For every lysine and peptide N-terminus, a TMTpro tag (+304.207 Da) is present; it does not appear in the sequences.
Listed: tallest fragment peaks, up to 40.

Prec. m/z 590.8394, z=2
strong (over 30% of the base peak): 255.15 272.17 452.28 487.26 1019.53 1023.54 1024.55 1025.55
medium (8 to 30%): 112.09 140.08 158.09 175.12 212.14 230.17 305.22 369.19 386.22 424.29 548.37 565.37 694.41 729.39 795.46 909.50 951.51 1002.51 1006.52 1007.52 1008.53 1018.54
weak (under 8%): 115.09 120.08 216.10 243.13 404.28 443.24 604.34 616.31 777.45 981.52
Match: FLETNPR 99%
Modifications: only the fixed ones | Formula: C47[13C]7H86N12[15N]2O15 | Calculated mass: 1179.6573 Da | Mass error: +5.9 ppm | Share of listed intensity explained: 49% | Bonds covered: 6 of 6 | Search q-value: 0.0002 | Protein's organism: Mus musculus | Stretches of unproven order: none
Peak annotations: 255.15: y2-NH3; 487.26: y4; 272.17: y2; 452.28: b1; 694.41: b3; 369.19: y3-NH3; 175.12: y1; 565.37: b2; 112.09: imm. R-NH3; 158.09: y1-NH3; 305.22: intact tag; 909.50: b5; 729.39: y6; 424.29: a1; 795.46: b4; 386.22: y3; 777.45: b4-H2O; 616.31: y5; 243.13: internal-LE; 120.08: imm. F; 216.10: internal-TN

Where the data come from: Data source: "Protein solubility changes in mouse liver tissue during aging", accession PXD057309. The sample comes from Mus musculus. Sample conditions: run type: fraction series; material: liver; fraction: 40. Digestion was done with trypsin. Note that the data were acquired on Orbitrap Exploris 480 with HCD fragmentation.